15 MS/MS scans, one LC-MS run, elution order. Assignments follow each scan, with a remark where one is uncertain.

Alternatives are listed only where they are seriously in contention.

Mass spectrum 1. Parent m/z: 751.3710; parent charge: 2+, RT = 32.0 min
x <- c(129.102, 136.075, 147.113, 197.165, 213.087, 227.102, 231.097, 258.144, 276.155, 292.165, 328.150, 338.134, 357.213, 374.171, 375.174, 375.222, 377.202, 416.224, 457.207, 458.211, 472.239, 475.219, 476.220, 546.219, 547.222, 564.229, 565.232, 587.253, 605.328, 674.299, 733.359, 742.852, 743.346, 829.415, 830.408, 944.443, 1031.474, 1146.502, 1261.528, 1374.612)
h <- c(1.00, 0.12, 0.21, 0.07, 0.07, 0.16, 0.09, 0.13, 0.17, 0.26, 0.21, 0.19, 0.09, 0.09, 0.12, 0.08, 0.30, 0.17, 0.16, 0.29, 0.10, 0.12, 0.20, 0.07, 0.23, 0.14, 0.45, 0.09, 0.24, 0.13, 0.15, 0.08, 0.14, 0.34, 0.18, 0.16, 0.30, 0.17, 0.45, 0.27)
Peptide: KLDDSNGIENSGPR (0.75)
Explained peaks: 829.415: y8; 416.224: y4; 472.239: b4; 357.213: b3; 742.852: parent-NH3²⁺

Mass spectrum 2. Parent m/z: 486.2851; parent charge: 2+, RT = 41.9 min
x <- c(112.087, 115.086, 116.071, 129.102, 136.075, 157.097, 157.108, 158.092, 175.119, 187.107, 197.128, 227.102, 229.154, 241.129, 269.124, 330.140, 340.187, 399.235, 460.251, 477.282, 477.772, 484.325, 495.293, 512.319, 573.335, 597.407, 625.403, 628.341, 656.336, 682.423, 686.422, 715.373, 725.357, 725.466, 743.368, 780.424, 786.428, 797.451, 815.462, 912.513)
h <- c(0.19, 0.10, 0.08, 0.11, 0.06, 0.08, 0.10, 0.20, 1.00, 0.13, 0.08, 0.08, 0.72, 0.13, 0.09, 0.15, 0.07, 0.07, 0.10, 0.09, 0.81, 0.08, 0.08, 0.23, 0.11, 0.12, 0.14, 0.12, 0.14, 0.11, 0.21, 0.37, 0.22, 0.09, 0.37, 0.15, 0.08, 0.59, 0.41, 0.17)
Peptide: RELIIGDR (0.99)
Specificity: one end was not made by the enzyme
Order taken from the database: none
Explained peaks: 175.119: y1; 477.772: parent-NH3²⁺; 797.451: b7; 815.462: y7; 512.319: b4; 686.422: y6; 158.092: y1-NH3; 112.087: R-NH3 immonium; 330.140: y3-NH3; 780.424: b7-NH3; 625.403: b5; 597.407: a5; 573.335: y5; 682.423: b6; 460.251: y4; 157.108: y1-H2O; 477.282: parent-H2O²⁺; 269.124: b2-NH3; 484.325: a4; 495.293: b4-NH3; 399.235: b3

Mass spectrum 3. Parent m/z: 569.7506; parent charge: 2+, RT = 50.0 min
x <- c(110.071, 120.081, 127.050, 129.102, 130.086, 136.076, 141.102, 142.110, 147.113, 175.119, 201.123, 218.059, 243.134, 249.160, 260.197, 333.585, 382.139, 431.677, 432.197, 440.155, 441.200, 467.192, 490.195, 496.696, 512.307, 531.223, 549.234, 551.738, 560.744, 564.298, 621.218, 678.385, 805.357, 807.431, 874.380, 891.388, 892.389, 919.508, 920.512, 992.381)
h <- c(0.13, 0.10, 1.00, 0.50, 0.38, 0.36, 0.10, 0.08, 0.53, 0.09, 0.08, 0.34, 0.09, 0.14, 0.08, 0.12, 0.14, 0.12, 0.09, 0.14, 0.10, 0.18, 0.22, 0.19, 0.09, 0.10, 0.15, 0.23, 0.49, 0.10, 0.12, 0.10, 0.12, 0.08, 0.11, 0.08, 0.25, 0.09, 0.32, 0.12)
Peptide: EQPLDEELK and a calcium ion in place of two protons (+37.947 Da), position not fixed by the fragments (0.90)
Explained peaks: 147.113: y1; 129.102: y1-H2O; 560.744: parent-H2O²⁺; 130.086: y1-NH3; 992.381: b8; 621.218: b5; 441.200: y7²⁺; 432.197: y7-H2O²⁺; 260.197: y2

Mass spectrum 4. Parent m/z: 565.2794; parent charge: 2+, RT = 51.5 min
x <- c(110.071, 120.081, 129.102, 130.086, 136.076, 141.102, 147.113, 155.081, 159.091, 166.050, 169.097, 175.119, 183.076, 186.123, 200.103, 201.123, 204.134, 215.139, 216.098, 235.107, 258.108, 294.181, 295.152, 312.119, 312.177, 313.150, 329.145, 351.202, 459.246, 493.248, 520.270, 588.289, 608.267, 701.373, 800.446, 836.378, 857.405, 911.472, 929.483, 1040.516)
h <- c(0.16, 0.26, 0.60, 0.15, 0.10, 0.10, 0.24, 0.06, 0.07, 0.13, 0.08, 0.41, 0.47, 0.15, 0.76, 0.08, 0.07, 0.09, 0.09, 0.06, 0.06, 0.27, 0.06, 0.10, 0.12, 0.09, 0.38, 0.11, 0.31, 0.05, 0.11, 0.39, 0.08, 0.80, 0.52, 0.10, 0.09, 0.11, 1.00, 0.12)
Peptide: SGKYD[Carbamidomethyl]LDFK (0.20); or [Carbamidomethyl]-SGKYDLDFK (0.10); or SGK[Carbamidomethyl]YDLDFK (0.05)
Localization is not certain.
Explained peaks (first sequence): 129.102: y1-H2O; 294.181: y2; 120.081: F immonium; 147.113: y1; 130.086: y1-NH3; 836.378: b7; 136.076: Y immonium; 857.405: y6; 608.267: b5; 493.248: y7²⁺

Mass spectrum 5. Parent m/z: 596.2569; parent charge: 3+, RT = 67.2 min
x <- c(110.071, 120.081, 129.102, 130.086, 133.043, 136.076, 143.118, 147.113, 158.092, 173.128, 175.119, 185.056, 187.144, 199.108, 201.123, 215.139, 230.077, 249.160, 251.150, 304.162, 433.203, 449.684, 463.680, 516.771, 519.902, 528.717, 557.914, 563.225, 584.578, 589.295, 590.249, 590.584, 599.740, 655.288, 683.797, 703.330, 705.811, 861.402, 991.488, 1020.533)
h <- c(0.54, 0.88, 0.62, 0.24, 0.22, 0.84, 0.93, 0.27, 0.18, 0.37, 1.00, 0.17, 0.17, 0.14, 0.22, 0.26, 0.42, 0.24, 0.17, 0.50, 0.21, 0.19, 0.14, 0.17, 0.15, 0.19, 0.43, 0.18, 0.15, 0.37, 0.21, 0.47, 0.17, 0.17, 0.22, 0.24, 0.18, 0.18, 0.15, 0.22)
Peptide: DNFTAIPEGTNGVEER plus a calcium ion in place of two protons (+37.947 Da), site not determined (0.90)
Explained peaks: 175.119: y1; 120.081: F immonium; 304.162: y2; 590.584: parent-NH3³⁺; 557.914: y15³⁺; 230.077: b2; 589.295: y5; 703.330: y6; 433.203: y3; 590.249: parent-H2O³⁺; 705.811: y13²⁺; 563.225: y10²⁺; 158.092: y1-NH3; 861.402: y8; 655.288: y12²⁺; 519.902: y14³⁺

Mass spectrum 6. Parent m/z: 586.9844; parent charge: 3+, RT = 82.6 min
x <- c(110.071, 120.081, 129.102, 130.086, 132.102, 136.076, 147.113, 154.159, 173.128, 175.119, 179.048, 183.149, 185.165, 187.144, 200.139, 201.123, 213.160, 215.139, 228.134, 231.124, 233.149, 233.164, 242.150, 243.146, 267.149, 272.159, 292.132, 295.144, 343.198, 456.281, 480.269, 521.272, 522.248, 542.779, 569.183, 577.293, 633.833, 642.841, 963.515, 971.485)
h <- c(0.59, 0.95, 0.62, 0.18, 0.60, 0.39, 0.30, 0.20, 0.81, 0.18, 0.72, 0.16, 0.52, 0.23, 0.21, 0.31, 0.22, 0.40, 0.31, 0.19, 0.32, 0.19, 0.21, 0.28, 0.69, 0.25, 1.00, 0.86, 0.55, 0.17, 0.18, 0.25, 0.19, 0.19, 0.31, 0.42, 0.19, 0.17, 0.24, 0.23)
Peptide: KHLEINPDHSIIETL (0.85)
Specificity: one end was not made by the enzyme
Order taken from the database: K1-H9, S10-I11, I12-E13
Explained peaks: 132.102: y1; 110.071: H immonium; 577.293: b10-H2O²⁺; 215.139: y2-H2O; 233.149: y2; 633.833: b11-H2O²⁺; 542.779: b9²⁺; 642.841: b11²⁺

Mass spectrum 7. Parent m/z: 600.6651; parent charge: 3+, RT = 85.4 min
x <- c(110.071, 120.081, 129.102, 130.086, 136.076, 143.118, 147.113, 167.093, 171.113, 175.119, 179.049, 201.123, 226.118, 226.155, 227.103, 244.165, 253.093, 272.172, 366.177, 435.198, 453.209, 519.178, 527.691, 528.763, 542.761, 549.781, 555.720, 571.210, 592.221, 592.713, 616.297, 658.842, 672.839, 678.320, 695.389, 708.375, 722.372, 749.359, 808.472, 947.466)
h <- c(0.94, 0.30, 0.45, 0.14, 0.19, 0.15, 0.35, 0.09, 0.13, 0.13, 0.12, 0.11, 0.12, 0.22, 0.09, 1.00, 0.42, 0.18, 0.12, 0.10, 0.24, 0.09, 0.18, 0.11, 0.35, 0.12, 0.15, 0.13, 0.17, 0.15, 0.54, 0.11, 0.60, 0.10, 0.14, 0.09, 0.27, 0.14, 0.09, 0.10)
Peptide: HDISPQAPTHFLVIPK (0.99)
Specificity: one end was not made by the enzyme
Order taken from the database: H1-D2, P5-Q6, P8-T9
Explained peaks: 244.165: y2; 110.071: H immonium; 672.839: b12²⁺; 616.297: b11²⁺; 129.102: y1-H2O; 253.093: b2; 147.113: y1; 542.761: b10²⁺; 120.081: F immonium; 722.372: b13²⁺; 453.209: b4; 226.155: y2-H2O; 749.359: b7; 695.389: int PTHFLV; 130.086: y1-NH3; 366.177: b3; 226.118: int PQ; 201.123: int IS; 678.320: b6; 947.466: b9; 435.198: b4-H2O

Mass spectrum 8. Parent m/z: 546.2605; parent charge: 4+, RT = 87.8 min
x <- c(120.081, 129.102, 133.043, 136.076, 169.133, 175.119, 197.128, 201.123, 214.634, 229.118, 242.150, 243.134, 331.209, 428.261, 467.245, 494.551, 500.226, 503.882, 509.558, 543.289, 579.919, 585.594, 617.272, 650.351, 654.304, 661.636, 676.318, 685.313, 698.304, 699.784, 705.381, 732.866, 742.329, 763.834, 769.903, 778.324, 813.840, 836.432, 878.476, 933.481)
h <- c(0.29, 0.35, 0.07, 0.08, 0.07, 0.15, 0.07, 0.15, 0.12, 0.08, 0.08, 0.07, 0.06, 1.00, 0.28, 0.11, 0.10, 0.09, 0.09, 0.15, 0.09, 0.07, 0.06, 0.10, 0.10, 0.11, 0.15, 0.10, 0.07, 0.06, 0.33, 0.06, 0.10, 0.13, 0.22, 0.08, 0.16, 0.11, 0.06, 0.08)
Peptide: none found

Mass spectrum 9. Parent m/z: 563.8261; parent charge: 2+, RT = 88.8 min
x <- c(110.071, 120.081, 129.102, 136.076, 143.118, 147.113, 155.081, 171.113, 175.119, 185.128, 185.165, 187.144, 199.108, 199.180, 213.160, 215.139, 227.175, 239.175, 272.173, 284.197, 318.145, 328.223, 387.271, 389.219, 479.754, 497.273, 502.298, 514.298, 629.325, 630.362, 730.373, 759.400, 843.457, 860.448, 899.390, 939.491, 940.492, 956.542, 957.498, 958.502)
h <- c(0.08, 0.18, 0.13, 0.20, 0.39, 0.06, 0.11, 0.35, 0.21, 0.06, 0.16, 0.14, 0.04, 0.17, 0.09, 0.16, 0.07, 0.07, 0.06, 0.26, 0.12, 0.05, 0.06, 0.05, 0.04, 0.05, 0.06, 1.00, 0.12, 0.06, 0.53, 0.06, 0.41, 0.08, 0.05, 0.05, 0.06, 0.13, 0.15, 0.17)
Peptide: GLLLTDPIER (0.99)
Specificity: one end was not made by the enzyme
Order taken from the database: G1-L2, P7-E9
Explained peaks: 514.298: y4; 730.373: y6; 843.457: y7; 143.118: a2; 171.113: b2; 284.197: b3; 175.119: y1; 199.180: int LL-CO; 215.139: int LT; 187.144: int LT-CO; 956.542: y8; 629.325: y5; 227.175: int LL; 497.273: y4-NH3; 328.223: int LLT

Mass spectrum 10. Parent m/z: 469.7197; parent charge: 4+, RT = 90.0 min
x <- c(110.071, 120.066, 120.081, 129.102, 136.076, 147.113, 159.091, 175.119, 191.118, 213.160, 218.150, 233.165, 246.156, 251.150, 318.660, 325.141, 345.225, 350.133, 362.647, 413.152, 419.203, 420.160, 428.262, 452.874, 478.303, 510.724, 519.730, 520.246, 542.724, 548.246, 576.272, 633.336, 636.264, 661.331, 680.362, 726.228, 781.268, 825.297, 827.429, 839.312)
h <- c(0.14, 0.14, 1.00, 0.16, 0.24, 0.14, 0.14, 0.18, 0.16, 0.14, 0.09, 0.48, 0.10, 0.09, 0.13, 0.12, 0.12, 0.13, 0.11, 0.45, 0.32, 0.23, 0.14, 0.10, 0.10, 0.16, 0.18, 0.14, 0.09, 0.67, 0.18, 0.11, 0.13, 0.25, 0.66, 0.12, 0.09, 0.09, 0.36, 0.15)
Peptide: RFDEILEASDGIM[Oxidation]VAR + a calcium ion in place of two protons (+37.947 Da) (site open) (0.40)
Explained peaks: 120.081: F immonium; 548.246: b4; 419.203: b3; 661.331: b5; 175.119: y1; 428.262: y4-CH4SO; 636.264: b11²⁺; 345.225: y3; 633.336: a5; 246.156: y2; 542.724: y10-H2O²⁺

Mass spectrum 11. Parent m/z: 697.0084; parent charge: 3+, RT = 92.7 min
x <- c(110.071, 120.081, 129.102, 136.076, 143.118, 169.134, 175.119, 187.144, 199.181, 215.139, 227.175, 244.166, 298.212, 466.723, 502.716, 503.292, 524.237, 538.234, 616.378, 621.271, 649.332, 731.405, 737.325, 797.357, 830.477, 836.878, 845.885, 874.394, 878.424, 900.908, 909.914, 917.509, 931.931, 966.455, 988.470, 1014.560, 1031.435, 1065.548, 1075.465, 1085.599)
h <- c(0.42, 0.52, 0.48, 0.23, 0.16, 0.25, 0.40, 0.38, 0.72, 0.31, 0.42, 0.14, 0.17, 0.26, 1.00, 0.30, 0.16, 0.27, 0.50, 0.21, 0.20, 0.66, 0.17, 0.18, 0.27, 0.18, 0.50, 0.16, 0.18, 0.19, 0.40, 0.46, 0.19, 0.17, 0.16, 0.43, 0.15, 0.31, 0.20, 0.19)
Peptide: ILATPPEEDAPSVDITNIR + a calcium ion in place of two protons (+37.947 Da) (site open) (0.90)
Explained peaks: 199.181: a2; 731.405: y6; 845.885: y15²⁺; 616.378: y5; 917.509: y8; 1014.560: y9; 227.175: b2; 175.119: y1; 187.144: int IT-CO; 215.139: int IT; 503.292: y4; 830.477: y7; 1075.465: b10; 1085.599: y10; 931.931: y17²⁺; 836.878: y15-H2O²⁺; 797.357: y14²⁺; 298.212: b3; 988.470: y18²⁺

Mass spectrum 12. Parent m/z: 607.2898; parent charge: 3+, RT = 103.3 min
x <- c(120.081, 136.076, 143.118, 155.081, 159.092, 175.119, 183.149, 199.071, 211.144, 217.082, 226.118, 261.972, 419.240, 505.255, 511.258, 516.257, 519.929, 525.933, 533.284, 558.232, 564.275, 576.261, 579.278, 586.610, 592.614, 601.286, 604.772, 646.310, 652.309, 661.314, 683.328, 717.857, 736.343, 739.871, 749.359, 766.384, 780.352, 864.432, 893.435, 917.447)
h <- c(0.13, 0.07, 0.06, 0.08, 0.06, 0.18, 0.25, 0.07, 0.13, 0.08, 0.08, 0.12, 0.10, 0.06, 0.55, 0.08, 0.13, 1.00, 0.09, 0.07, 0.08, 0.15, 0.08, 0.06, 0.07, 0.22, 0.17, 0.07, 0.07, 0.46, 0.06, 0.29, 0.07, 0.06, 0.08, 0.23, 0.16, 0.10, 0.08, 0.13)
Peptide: unidentified

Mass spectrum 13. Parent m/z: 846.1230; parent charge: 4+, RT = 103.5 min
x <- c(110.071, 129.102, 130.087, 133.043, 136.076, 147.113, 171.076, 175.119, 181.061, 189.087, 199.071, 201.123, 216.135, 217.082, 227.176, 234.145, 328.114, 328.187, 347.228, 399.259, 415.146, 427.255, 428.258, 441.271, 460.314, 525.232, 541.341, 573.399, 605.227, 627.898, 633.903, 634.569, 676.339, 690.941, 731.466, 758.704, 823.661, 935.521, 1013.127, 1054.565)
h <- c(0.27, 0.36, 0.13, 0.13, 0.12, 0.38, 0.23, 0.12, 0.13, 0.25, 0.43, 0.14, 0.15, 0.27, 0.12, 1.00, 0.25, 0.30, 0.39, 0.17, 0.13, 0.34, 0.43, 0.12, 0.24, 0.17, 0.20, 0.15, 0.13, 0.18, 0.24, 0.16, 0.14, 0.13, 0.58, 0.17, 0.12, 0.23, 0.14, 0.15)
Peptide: ESESC[Carbamidomethyl]DC[Carbamidomethyl]LQGFQLTHSLGGGTGSGM[Oxidation]GTLLISK, carrying a calcium ion in place of two protons (+37.947 Da) at an undetermined site (0.40)
Explained peaks: 234.145: y2; 731.466: y7; 199.071: b2-H2O; 347.228: y3; 147.113: y1; 129.102: y1-H2O; 110.071: H immonium; 217.082: b2; 328.114: b3-H2O; 189.087: a2; 460.314: y4; 935.521: y9; 216.135: y2-H2O; 573.399: y5; 201.123: int SL; 130.087: y1-NH3; 133.043: C(cam) immonium; 415.146: b4-H2O; 227.176: int LL

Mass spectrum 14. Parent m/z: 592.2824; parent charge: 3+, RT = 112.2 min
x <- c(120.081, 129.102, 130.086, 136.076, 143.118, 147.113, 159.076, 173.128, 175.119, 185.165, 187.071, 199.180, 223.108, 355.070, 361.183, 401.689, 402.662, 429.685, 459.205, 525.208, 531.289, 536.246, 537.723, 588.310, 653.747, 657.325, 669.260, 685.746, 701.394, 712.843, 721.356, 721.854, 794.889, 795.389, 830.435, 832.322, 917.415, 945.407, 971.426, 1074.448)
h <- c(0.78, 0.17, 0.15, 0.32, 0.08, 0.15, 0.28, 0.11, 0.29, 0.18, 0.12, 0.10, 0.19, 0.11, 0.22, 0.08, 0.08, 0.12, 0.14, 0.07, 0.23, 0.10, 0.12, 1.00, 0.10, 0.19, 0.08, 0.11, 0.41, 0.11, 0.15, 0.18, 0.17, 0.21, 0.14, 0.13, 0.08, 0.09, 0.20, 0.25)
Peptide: not identified

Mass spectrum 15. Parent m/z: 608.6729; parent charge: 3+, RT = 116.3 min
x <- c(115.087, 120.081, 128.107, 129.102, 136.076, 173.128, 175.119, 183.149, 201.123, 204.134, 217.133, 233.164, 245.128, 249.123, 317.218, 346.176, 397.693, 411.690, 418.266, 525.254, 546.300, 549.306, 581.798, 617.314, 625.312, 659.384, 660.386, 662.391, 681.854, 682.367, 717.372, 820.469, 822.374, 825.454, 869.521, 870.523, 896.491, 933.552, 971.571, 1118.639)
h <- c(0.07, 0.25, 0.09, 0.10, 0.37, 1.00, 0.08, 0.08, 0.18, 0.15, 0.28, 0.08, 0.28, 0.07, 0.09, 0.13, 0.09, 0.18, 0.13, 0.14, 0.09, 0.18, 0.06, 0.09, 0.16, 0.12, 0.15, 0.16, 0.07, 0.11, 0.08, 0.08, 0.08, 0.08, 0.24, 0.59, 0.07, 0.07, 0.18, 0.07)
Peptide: VTFIGNSTAIQELFKR (0.65)
Explained peaks: 173.128: a2; 217.133: y3-NH3²⁺; 120.081: F immonium; 201.123: b2; 682.367: y12²⁺; 820.469: y6; 175.119: y1; 825.454: b15²⁺; 933.552: y7

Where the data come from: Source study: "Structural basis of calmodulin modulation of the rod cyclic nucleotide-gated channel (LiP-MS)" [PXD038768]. Taxon: Bos taurus. The protease here was trypsin. The peptide ions were fragmented by HCD; the mass spectrometer was Orbitrap Exploris 480.